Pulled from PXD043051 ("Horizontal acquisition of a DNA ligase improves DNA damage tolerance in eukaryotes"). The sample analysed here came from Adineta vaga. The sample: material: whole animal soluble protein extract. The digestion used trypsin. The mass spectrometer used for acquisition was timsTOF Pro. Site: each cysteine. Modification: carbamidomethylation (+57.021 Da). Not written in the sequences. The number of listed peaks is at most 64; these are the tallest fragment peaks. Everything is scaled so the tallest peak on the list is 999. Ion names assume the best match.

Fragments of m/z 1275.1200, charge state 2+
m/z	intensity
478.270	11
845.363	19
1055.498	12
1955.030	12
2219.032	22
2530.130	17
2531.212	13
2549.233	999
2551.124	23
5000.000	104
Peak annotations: 478.270: y4, 1955.030: y16, 845.363: b7, 1055.498: b9 +PI, 2219.032: b18, 2549.233: precursor
Peptide candidates:
  VCGYDIHPIPHVFEPFYFPSK, highly likely
Theoretical neutral mass: 2548.2249 Da | Precursor error: +0.2 ppm | Bonds covered: 5 of 20 | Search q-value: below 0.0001 | Observed mass: 2548.225 Da | Residues whose order the peaks leave open: V1-D5, I6-H7, P8-I9, P10-Y17, P19-K21